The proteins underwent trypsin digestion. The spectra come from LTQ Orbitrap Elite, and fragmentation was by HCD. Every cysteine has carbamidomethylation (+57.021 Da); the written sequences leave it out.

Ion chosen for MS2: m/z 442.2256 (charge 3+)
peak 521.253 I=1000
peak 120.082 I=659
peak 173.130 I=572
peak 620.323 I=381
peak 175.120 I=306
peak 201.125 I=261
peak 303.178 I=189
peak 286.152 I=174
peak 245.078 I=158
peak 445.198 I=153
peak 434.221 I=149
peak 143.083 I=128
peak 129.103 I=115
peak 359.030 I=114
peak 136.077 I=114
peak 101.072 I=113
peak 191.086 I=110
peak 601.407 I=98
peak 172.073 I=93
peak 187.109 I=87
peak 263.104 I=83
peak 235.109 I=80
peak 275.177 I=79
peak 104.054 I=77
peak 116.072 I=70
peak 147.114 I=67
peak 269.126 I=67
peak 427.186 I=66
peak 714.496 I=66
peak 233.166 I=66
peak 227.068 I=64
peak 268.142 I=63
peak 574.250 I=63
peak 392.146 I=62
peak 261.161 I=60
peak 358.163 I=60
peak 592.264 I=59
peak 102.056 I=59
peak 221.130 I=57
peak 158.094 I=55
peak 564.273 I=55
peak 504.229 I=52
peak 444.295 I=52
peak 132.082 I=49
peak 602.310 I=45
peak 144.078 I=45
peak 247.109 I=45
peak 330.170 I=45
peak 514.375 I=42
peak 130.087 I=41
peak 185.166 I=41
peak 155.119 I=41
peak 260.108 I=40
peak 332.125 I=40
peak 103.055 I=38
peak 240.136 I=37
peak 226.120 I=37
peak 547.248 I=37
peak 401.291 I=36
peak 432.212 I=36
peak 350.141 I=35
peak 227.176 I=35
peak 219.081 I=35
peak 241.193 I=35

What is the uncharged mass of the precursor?
By the relation M = (m/z − 1.00728) × 3, M is 1323.655 Da.

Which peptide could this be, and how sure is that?
SLEDFLVSMQR
How sure: near certain, 99%

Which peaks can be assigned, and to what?
101.072 imm. Q | 102.056 imm. E | 104.054 imm. M | 120.082 imm. F | 158.094 y1-NH3+ | 173.130 a2+ | 175.120 y1+ | 187.109 VS internal | 191.086 SM-CO internal | 201.125 b2+ | 219.081 SM internal | 227.068 ED-H2O internal | 233.166 FL-CO internal | 235.109 DF-CO internal | 245.078 ED internal | 260.108 MQ internal | 261.161 FL internal | 263.104 DF internal | 286.152 y2-NH3+ | 303.178 y2+ | 330.170 b3+ | 358.163 LED internal | 392.146 EDF internal | 427.186 b4-H2O+ | 434.221 y3+ | 445.198 b4+ | 504.229 y4-NH3+ | 521.253 y4+ | 564.273 a5+ | 574.250 b5-H2O+ | 592.264 b5+ | 602.310 y5-H2O+ | 620.323 y5+